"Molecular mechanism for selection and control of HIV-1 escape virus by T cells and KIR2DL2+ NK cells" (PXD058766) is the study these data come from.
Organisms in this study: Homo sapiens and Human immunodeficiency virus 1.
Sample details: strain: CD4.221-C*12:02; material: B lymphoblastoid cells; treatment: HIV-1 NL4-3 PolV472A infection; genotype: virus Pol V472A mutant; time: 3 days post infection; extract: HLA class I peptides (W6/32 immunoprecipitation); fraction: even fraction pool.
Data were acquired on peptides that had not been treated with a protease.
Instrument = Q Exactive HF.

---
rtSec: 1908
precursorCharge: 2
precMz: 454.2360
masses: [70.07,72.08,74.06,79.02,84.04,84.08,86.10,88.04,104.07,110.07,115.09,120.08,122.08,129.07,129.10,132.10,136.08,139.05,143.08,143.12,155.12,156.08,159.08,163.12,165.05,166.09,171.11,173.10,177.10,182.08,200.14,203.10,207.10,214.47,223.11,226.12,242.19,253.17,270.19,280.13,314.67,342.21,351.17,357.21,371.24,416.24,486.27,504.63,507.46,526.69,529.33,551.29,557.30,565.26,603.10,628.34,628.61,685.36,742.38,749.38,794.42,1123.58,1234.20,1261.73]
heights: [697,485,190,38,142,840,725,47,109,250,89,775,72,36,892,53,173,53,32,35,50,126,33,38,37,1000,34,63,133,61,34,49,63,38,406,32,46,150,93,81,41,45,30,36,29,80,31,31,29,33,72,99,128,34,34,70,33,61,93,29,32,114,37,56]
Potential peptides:
1. KAAAGSAAGGF (prob. 99%)
PTMs: none; Chemical formula: C39H62N12O13; Calculated mass: 906.4559 Da; Error: +1.7 ppm; Share of listed intensity explained: 40%; Bonds covered: 7 of 10; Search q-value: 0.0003; Taxon: Homo sapiens; Measured neutral mass: 906.457 Da; Residues the ladder does not order: K1-A2, G5-S6
Peak identities: y1 +F (166.09), y2 +G (223.11), y3 +G (280.13), y4 +A (351.17), b2 +KA (200.14), b4 +AA (342.21), b6 +GS (486.27), b7 +A (557.30), b8 +A (628.34), b8²⁺ (314.67), b9 +G (685.36), b10 +G (742.38), b3-H2O (253.17), imm K-NH3 (84.08), imm F (120.08)